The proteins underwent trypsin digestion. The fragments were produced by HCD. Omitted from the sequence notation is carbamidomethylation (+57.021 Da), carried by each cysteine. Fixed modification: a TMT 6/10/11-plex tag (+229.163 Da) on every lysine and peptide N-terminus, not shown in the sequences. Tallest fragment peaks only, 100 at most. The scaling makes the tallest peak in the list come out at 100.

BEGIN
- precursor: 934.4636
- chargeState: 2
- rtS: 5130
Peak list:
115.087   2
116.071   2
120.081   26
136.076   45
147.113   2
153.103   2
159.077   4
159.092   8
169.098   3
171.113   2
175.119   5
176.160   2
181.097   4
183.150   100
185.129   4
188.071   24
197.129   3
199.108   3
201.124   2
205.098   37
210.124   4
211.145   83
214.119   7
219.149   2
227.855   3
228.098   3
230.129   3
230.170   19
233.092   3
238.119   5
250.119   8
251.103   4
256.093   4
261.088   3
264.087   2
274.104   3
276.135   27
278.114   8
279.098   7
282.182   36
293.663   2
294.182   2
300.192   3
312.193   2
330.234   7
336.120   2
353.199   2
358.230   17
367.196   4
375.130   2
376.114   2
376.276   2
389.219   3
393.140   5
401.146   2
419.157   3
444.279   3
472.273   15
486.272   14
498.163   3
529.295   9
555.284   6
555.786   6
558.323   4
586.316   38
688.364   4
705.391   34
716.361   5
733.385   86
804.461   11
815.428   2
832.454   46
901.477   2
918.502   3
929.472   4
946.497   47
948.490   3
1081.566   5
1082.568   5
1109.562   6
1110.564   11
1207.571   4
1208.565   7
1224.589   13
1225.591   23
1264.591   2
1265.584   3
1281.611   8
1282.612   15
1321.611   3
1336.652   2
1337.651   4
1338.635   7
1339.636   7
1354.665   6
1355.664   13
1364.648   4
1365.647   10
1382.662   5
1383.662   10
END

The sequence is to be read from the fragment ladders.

At charge 2+, a precursor m/z of 934.4636 gives a neutral mass of 1866.913 Da.

y-ion ladder, read starting at the C-terminus, from H2O plus a proton (19.018):
y1 205.098: +186.080 = W
y2 276.135: +71.037 = A
y3 389.219: +113.084 = L/I
y4 486.272: +97.053 = P
y? 1282.612: +796.340 = an unresolved gap
y? 1339.636: +57.024 = G
Delta (MH+ - last y): 528.28 = an unresolved gap

b ladder as read from the N-terminus, with a proton (1.007) as the base:
b1 358.230: +357.223 = Q with the terminal +229.16
b2 472.273: +114.043 = N
b3 529.295: +57.022 = G
b4 586.316: +57.021 = G
b5 733.385: +147.069 = F
b6 832.454: +99.069 = V
b7 946.497: +114.043 = N
b8 1109.562: +163.065 = Y
b9 1224.589: +115.027 = D
b10 1281.611: +57.022 = G
b11 1382.662: +101.051 = T

The peptide comes out as QNGGFVNYDGTPLAW, calculated mass 1866.910 Da. Telling L from I takes more than these masses.

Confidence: 0.99
Interpreted peaks:
- 205.10: y1
- 276.14: y2
- 389.22: y3
- 486.27: y4
- 1282.61: y11
- 1339.64: y12
- 358.23: b1
- 472.27: b2
- 529.30: b3
- 586.32: b4
- 733.39: b5
- 832.45: b6
- 946.50: b7
- 1109.56: b8
- 1224.59: b9
- 1281.61: b10
- 1382.66: b11
- 1265.58: y11-NH3
- 716.36: b5-NH3
- 815.43: b6-NH3
- 929.47: b7-NH3
- 1207.57: b9-NH3
- 1264.59: b10-NH3
- 1364.65: b11-H2O
- 330.23: a1
- 444.28: a2
- 558.32: a4
- 705.39: a5
- 804.46: a6
- 918.50: a7
- 1081.57: a8
- 1354.67: a11
- 159.08: internal GT
- 171.11: internal TP-CO
- 181.10: internal TP-H2O
- 183.15: internal PL-CO
- 185.13: internal LA
- 199.11: internal TP
- 211.15: internal PL
- 214.12: internal VN
- 250.12: internal NY-CO
- 251.10: internal YD-CO
- 256.09: internal DGT-H2O
- 274.10: internal DGT
- 278.11: internal NY
- 279.10: internal YD
- 282.18: internal PLA
- 294.18: internal TPL-H2O
- 312.19: internal TPL
- 336.12: internal YDG
- 393.14: internal NYD
- 120.08: imm. F
- 136.08: imm. Y
- 159.09: imm. W
- 230.17: tag ion
- 1082.57: a8 13C